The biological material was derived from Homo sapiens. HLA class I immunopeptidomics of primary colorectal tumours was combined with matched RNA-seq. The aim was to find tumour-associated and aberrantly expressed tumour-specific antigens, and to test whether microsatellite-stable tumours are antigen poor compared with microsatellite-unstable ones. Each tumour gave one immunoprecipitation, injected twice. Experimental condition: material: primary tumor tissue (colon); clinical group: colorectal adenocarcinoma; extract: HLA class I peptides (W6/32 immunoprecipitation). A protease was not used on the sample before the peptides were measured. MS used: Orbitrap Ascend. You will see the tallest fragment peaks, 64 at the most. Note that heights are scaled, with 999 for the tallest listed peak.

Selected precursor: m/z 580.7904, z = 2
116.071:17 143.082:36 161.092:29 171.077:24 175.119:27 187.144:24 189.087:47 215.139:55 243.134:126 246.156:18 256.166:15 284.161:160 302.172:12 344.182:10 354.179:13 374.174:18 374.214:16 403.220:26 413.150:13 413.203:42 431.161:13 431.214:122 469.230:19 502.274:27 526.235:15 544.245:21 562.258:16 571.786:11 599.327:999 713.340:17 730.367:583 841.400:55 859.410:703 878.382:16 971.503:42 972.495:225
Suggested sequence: STIEMPQQAR, 0.99
Precursor error: +0.6 ppm
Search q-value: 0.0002
Protein match: Phospholamban (PLN, P26678)
Location: 16-25
Observed mass: 1159.566 Da
Order not fixed by the main ion series: S1-T2
Fragment matches:
m/z 599.327: y5
m/z 859.410: y7
m/z 730.367: y6
m/z 972.495: y8
m/z 284.161: b3-H2O
m/z 243.134: internal IE
m/z 431.214: b4
m/z 841.400: y7-H2O
m/z 215.139: internal TI
m/z 189.087: b2
m/z 413.203: b4-H2O
m/z 161.092: a2
m/z 175.119: y1
m/z 502.274: y4
m/z 403.220: a4
m/z 171.077: b2-H2O
m/z 187.144: internal TI-CO
m/z 544.245: b5-H2O
m/z 246.156: y2
m/z 374.174: internal IEM
m/z 713.340: y6-NH3
m/z 562.258: b5
m/z 374.214: y3
m/z 354.179: internal PQQ
m/z 302.172: b3
m/z 571.786: p-H2O++
m/z 344.182: internal TIE